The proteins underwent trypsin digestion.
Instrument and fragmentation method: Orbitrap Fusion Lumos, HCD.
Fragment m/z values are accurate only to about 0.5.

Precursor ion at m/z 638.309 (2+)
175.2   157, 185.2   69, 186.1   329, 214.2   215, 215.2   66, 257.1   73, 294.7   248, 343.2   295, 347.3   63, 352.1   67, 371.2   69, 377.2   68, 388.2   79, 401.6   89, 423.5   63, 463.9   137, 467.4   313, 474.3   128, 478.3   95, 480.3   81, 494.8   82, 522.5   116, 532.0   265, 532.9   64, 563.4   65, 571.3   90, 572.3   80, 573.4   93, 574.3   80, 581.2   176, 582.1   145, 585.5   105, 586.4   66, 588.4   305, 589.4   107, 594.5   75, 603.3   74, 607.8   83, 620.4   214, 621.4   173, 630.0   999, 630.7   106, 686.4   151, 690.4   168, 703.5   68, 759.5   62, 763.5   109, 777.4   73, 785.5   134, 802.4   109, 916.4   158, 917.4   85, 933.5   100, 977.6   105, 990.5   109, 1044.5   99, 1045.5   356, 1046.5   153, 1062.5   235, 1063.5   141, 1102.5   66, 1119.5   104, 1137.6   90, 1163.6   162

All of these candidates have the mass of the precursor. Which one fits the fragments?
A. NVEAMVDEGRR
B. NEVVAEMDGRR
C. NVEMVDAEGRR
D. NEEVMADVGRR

Option C.

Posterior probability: 0.99
Fragment annotation: y1 = 175.2 | a2 = 186.1 | b2 = 214.2 | y5²⁺ = 294.7 | b3 = 343.2 | y6²⁺ = 352.1 | y3-NH3 = 371.2 | y3 = 388.2 | y8²⁺ = 467.4 | b4 = 474.3 | y9²⁺ = 532.0 | y5-NH3 = 571.3 | b5 = 573.4 | y5 = 588.4 | y5+i = 589.4 | y6-NH3 = 686.4 | y6 = 703.5 | b7 = 759.5 | y7 = 802.4 | y8-NH3 = 916.4 | y8-NH3+i = 917.4 | y8 = 933.5 | y9-H2O = 1044.5 | y9 = 1062.5 | y9+i = 1063.5